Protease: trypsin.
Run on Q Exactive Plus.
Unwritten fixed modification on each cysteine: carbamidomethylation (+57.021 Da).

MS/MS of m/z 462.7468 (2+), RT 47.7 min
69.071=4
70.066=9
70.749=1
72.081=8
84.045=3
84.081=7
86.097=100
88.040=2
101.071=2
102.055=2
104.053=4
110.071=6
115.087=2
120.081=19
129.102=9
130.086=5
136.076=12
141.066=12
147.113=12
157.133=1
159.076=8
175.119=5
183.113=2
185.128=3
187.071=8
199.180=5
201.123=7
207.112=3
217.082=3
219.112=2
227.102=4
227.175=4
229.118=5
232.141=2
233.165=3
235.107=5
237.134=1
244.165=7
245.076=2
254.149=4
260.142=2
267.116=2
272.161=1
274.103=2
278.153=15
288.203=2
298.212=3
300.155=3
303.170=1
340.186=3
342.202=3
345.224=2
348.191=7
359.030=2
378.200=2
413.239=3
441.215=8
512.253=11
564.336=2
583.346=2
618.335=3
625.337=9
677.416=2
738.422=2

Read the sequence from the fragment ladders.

The precursor at m/z 462.7468 with charge 2+ has a neutral mass of 923.479 Da.

The y series is read from the C-terminus and starts from water plus a proton (19.018):
y1 147.113: +128.095 = K
y2 278.153: +131.040 = M
y3 441.215: +163.062 = Y
y4 512.253: +71.038 = A
y5 625.337: +113.084 = L/I
y6 738.422: +113.085 = L/I
The whole peptide (MH+) lies 186.06 above the last y ion, matching a gap, perhaps W, or A + D, or E + G

b ions in order from the N-terminus, measured from a proton (1.007):
b(n) 187.071: +186.064 = a gap, perhaps W, or A + D, or E + G
b(n) 300.155: +113.084 = L/I
b(n) 413.239: +113.084 = L/I

Reading, N- to C-terminus: {186.064}LLAYMK (unresolved stretches are given as masses). Each L may be isoleucine.

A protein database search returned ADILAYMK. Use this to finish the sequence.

AD accounts for the 186.064 gap (calc. 186.064).
Whole peptide: calculated 923.479 Da, measured 923.479.

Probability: 99%
Interpreted peaks: 147.113: y1 | 278.153: y2 | 441.215: y3 | 512.253: y4 | 625.337: y5 | 738.422: y6 | 187.071: b2 | 300.155: b3 | 413.239: b4 | 129.102: y1-18 | 130.086: y1-17 | 260.142: y2-18 | 159.076: a2 | 272.161: a3 | 157.133: internal LA-28 | 185.128: internal LA | 199.180: internal IL-28 | 201.123: internal DI-28 | 207.112: internal AY-28 | 227.175: internal IL | 229.118: internal DI | 235.107: internal AY | 298.212: internal ILA | 342.202: internal DIL | 348.191: internal LAY | 84.081: K-17 immonium | 86.097: L/I immonium | 88.040: D immonium | 104.053: M immonium | 136.076: Y immonium